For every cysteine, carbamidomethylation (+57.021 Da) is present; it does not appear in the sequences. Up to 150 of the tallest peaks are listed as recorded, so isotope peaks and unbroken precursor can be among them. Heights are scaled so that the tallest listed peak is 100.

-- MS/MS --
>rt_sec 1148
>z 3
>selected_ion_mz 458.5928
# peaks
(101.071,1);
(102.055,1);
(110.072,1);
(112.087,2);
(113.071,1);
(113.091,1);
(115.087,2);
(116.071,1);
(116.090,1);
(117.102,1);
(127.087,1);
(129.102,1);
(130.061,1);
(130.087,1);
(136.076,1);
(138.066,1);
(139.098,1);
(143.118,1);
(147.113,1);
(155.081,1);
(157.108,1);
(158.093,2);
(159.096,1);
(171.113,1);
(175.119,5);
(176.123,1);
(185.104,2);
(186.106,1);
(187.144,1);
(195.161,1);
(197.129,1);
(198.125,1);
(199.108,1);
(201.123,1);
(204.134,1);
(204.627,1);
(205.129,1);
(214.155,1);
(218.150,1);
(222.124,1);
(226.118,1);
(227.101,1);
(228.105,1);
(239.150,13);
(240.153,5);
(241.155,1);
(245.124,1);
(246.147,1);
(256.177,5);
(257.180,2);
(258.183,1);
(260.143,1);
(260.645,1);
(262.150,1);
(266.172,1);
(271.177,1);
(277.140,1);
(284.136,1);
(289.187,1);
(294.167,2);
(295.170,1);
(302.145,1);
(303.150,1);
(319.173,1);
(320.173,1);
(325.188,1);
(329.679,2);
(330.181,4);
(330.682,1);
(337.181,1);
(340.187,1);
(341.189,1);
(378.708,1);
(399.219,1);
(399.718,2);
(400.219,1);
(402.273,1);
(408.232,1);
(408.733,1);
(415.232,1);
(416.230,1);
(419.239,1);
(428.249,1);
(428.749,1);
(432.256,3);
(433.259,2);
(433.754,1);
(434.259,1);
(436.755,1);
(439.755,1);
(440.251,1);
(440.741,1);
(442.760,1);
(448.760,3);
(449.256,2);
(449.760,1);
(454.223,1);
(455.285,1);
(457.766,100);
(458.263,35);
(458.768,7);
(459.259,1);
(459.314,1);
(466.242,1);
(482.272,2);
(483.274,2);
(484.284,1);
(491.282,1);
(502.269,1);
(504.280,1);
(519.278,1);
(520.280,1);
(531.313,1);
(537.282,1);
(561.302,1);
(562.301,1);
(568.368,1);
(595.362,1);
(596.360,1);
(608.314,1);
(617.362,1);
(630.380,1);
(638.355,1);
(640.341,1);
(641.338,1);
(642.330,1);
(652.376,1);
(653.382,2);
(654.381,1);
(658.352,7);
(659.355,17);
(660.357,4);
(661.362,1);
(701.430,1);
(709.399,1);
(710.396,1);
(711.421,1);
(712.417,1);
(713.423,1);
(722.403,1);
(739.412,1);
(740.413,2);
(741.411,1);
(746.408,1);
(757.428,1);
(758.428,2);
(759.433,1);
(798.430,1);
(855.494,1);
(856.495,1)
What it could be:
* RHPQPGAVELAAK | 90%
Modifications: none | Elemental formula: C60H100N20O17 | Explained intensity: 6% | Backbone bonds with an ion: 9 of 12 | Protein match: Multifunctional protein CAD (CAD, P27708) | Location: 2024-2036 | Taxon: Homo sapiens | Precursor neutral mass: 1372.757 Da | Termini: one end was not made by the enzyme | Order not fixed by the main ion series: R1-H2, P3-Q4, P5-G6
Labelled peaks:
147.113  y1 +K
218.150  y2 +A
289.187  y3 +A
402.273  y4 +L
531.313  y5 +E
630.380  y6 +V
855.494  y9 +PGA
428.249  y9^2
294.167  b2 +RH
519.278  b4 +PQ
260.143  b4^2
337.181  b6^2 +PG
129.102  y1-H2O
130.087  y1-NH3
201.123  y2-NH3
271.177  y3-H2O
483.274  y10-H2O^2
277.140  b2-NH3
266.172  a2
491.282  a4
101.071  Imm-Q
102.055  Imm-E
110.072  Imm-H
112.087  Imm-R-NH3
113.091  Imm-R-NH3 M+1
260.645  b4^2 M+1
295.170  b2 M+1
428.749  y9^2 M+1
520.280  b4 M+1
856.495  y9 M+1

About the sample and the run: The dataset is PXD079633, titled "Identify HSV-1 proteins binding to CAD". The sample under study is from Homo sapiens. Experimental condition: strain: HEK293T; material: cell lysate; genotype: overexpression of Flag-tagged CAD; treatment: HSV-1 infection. The peptides result from digestion with trypsin. Instrument and fragmentation method: Q Exactive, HCD.